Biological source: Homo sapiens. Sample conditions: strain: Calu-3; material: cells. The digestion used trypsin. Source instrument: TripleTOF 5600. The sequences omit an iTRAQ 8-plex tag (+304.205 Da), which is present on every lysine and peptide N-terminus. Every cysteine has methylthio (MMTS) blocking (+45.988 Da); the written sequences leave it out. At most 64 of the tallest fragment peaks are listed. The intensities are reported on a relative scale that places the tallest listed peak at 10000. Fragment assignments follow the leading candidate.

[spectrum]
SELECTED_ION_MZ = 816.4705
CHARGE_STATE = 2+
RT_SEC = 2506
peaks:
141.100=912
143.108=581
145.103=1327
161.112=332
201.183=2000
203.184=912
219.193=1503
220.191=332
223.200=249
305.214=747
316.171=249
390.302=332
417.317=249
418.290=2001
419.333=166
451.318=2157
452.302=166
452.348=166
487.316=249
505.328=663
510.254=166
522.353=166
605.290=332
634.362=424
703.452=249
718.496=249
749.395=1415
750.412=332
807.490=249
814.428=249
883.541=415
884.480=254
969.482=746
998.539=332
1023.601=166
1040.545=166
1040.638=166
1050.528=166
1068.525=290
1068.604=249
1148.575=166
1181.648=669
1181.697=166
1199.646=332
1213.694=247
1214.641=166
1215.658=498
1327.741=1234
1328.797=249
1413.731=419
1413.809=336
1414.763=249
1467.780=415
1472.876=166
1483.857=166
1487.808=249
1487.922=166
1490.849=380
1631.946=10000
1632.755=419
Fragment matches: y1 +K at 451.32, y5 at 883.54, y8 +SED at 1214.64, b1 +L at 418.29, b2 +S at 505.33, b3 +E at 634.36, b4 +D at 749.40, b6 +YG at 969.48, b8 +VL at 1181.65, y4-17 at 703.45, b2-18 at 487.32, b7-18 at 1050.53, a1 at 390.30, p at 1631.95
ID: LSEDYGVLK
Estimated probability: 90%
Mods: only the fixed ones | Formula: C60[13C]14H122N16[15N]2O22 | Precursor mass error: -7.8 ppm | Backbone bonds with an ion: 6 of 8 | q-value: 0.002 | Taxon: Homo sapiens | Measured neutral mass: 1630.926 Da